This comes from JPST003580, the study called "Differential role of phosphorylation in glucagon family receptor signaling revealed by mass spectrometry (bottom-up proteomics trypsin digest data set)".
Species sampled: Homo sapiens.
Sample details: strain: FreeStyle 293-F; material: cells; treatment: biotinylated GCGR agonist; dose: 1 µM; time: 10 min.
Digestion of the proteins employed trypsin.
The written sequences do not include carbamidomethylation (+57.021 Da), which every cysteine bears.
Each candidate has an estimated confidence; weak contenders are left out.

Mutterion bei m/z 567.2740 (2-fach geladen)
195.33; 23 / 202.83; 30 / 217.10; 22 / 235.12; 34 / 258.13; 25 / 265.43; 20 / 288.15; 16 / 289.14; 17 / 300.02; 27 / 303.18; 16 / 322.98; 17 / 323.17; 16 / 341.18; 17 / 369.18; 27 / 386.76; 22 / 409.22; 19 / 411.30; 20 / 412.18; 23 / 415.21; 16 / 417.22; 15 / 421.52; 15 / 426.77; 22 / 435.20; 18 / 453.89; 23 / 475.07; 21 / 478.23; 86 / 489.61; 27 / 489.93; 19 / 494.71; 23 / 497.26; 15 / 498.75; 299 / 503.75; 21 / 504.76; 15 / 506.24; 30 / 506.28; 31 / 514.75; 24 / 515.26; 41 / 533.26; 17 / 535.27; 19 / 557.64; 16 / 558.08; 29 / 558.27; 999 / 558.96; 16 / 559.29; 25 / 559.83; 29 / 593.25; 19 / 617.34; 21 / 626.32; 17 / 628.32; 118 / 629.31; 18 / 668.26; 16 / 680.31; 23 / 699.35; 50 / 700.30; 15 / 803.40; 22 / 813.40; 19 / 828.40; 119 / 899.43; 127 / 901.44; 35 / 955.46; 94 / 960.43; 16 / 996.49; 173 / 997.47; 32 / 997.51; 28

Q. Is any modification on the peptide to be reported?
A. Modifications to report: none.

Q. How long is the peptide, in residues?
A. It has 11 residues.

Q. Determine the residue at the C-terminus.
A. R, that is, arginine.

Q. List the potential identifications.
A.
* HPAEAPNNGAR (prob. 0.99)

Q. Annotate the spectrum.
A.
m/z 558.27: p-H2O 2+
m/z 498.75: y10 2+
m/z 996.49: y10
m/z 899.43: y9
m/z 828.40: y8
m/z 628.32: y6
m/z 699.35: y7
m/z 235.12: b2
m/z 506.24: b5
m/z 369.18: int PAEA
m/z 217.10: b2-H2O
m/z 435.20: b4
m/z 288.15: b3-H2O
m/z 303.18: y3
m/z 700.30: b7-NH3
m/z 417.22: y4

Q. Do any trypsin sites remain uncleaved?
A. Missed cleavages: none.